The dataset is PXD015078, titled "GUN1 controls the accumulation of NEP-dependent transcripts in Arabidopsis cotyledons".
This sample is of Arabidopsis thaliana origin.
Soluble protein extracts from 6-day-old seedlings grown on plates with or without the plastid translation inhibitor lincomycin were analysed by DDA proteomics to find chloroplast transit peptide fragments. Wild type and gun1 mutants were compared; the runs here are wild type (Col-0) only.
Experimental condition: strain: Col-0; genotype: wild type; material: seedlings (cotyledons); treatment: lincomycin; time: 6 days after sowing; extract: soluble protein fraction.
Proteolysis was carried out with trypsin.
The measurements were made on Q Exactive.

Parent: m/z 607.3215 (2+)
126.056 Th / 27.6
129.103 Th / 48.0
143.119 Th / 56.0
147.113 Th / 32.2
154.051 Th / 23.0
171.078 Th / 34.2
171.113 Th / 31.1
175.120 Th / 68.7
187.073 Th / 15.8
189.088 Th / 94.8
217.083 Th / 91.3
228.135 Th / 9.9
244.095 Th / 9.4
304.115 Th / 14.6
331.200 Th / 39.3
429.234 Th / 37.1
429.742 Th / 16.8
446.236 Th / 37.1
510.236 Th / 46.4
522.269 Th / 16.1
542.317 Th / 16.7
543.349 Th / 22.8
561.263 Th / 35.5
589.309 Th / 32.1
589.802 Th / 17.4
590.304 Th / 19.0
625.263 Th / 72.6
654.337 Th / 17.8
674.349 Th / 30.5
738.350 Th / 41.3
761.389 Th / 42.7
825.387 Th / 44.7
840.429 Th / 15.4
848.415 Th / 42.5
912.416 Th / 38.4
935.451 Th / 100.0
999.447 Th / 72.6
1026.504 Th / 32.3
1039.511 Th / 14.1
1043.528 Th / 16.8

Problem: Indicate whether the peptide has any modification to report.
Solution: None to report.

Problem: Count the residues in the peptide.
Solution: The peptide is 11 residues long.

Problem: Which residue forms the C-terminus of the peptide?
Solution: R, arginine.

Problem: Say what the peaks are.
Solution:
- 175.120: y1+
- 542.317: y4+
- 429.234: y7++
- 1043.528: y9+
- 522.269: y9++
- 171.113: b2+
- 228.135: b3+
- 1039.511: b10+
- 654.337: y5-NH3+
- 840.429: y7-NH3+
- 1026.504: y9-NH3+
- 143.119: a2+

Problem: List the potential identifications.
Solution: AVGESVENPRR (0.99)

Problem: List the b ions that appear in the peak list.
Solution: b2, b3 and b10.